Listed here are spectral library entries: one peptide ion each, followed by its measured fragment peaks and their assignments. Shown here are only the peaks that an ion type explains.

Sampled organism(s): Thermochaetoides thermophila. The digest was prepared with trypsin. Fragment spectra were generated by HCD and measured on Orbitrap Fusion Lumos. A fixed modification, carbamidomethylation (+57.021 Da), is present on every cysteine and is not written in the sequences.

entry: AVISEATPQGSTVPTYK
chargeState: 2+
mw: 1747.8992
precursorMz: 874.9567
m_z: [199.108, 201.123, 217.082, 226.119, 270.108, 283.140, 284.197, 288.119, 310.176, 327.166, 344.161, 353.219, 362.171, 370.173, 371.229, 389.167, 401.203, 411.224, 471.220, 482.261, 490.266, 500.272, 508.277, 539.283, 553.296, 570.288, 571.308, 607.345, 654.346, 672.355, 708.393, 724.360, 795.425, 852.447, 963.478, 980.505, 1059.548, 1077.557, 1178.605, 1231.633, 1249.642, 1378.685, 1447.705, 1465.716]
intensity: [27, 58, 74, 82, 42, 40, 106, 121, 126, 25, 29, 41, 31, 60, 52, 57, 51, 44, 34, 57, 100, 37, 917, 99, 36, 105, 42, 75, 39, 51, 43, 49, 52, 155, 24, 43, 52, 999, 227, 27, 168, 57, 41, 140]
label: ["internal-TP", "internal-IS", "internal-SE", "internal-PQ", "internal-SEA-H2O", "internal-PQG", "b3", "internal-SEA", "y2", "internal-TPQ", "internal-PTY-H2O", "b4-H2O", "internal-PTY", "internal-PQGS", "b4", "internal-SEAT", "internal-ISEA", "y3", "internal-PQGST", "b5-H2O", "y4-H2O", "b5", "y4", "y10^2+", "b6-H2O", "internal-PQGSTV", "b6", "y5", "b7-H2O", "b7", "y6", "y14-H2O^2+", "y7", "y8", "y9-NH3", "y9", "y10-H2O", "y10", "y11", "y12-H2O", "y12", "y13", "y14-H2O", "y14"]
Est. probability: 99%

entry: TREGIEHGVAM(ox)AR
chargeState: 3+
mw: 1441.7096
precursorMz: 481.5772
m_z: [195.087, 241.128, 246.155, 249.099, 258.156, 267.108, 329.193, 343.675, 347.193, 379.192, 393.189, 400.230, 403.201, 412.206, 431.712, 434.708, 440.717, 444.220, 460.244, 464.228, 475.573, 475.905, 490.251, 499.298, 525.770, 528.765, 539.294, 556.320, 563.298, 620.318, 658.351, 686.346, 693.378, 757.377, 823.407]
intensity: [35, 56, 43, 24, 36, 59, 69, 21, 186, 320, 26, 262, 39, 477, 28, 29, 477, 95, 970, 234, 80, 86, 71, 152, 51, 26, 25, 727, 94, 589, 203, 999, 79, 65, 32]
label: ["internal-HG", "b2-NH3", "y2", "internal-EH-H2O", "b2", "internal-EH", "y3-CH4SO", "b6^2+", "y7-CH4SO^2+", "y7^2+", "y3", "y4-CH4SO", "b7-H2O^2+", "b7^2+", "b8-H2O^2+", "y8-H2O^2+", "b8^2+", "b4", "parent-CH4SO^3+", "y4", "parent-H2O^3+", "parent-NH3^3+", "b9^2+", "y5-CH4SO", "b10^2+", "y10^2+", "b5-H2O", "y6-CH4SO", "y5", "y6", "a6", "b6", "y7-CH4SO", "y7", "b7"]
Est. probability: 99%